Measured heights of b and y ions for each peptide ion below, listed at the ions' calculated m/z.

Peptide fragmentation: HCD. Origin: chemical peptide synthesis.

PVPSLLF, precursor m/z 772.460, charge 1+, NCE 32
576.339|100 = y5
197.128|26 = b2
494.297|21 = b5
607.381|17 = b6
381.213|10 = b4
279.170|8 = y2
166.086|5 = y1
675.408|5 = y6
294.181|4 = b3
392.254|4 = y3

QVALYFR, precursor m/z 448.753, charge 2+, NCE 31
669.372|100 = y5
485.251|60 = y3
598.335|29 = y4
322.187|17 = y2
175.119|14 = y1
768.440|7 = y6
228.134|4 = b2
299.171|2 = b3
299.671|2 = y4++

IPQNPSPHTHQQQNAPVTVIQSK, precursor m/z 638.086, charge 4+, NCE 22
560.273|100 = b15+++
638.338|70 = y17+++
871.525|57 = y8
839.906|52 = b15++
536.594|50 = b14+++
436.266|44 = y8++
675.404|22 = y6
804.387|10 = b14++
625.647|7 = b17+++
498.580|6 = b13+++
592.624|6 = b16+++
475.287|5 = y4
574.356|5 = y5
774.472|5 = y7
747.366|4 = b13++
812.751|4 = y22+++
471.785|3 = y9++
659.329|3 = b18+++
937.966|3 = b17++
338.205|2 = y6++
555.278|2 = b10++
683.337|2 = b12++
942.562|2 = y9
1056.605|2 = y10

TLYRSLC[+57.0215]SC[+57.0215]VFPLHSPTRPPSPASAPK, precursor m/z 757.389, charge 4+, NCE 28
820.449|100 = y16++
715.381|38 = y14++
244.166|34 = y2
893.984|34 = y17++
646.852|29 = y13++
1240.581|22 = b10
547.302|21 = y16+++
928.463|20 = b25+++
477.256|18 = y14+++
1387.650|17 = b11
603.336|15 = y12++
1141.513|15 = b9
596.325|14 = y17+++
1205.664|13 = y12
147.113|11 = y1
771.923|11 = y15++
571.260|10 = b9++
851.462|10 = y9
734.420|9 = b6
981.482|9 = b8
215.139|8 = b2
758.382|7 = b19+++
447.729|6 = b7++
867.926|6 = b14++
904.784|6 = b24+++
911.442|6 = b15++
1292.696|6 = y13
726.031|5 = b18+++
315.203|4 = y3
620.794|4 = b10++
694.328|4 = b11++
1067.049|4 = y20++
1597.786|4 = b13
629.348|3 = y18+++
742.855|3 = b12++

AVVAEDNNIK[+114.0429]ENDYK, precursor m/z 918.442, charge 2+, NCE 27
910.427|100 = y6
171.113|86 = b2
270.181|82 = b3
833.389|73 = y13++
1366.623|67 = y10
783.855|62 = y12++
668.289|61 = y5
310.176|50 = y2
1566.703|49 = y12
1495.666|45 = y11
539.246|40 = y4
341.218|38 = b4
1251.596|33 = y9
1023.511|32 = y7
1137.553|24 = y8
926.458|21 = b9
425.203|20 = y3
470.261|16 = b5
748.337|16 = y11++
813.374|15 = b8
147.113|11 = y1
1168.596|11 = b10
1526.708|9 = b13
585.288|7 = b6
699.331|7 = b7
1297.638|7 = b11
1665.771|7 = y13
882.924|6 = y14++

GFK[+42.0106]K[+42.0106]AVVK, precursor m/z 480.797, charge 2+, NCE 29
147.113|100 = y1
715.414|66 = b6
616.345|52 = b5
246.181|48 = y2
416.287|26 = y4
814.482|25 = b7
345.250|10 = y3
545.308|10 = b4
586.392|7 = y5
375.203|4 = b3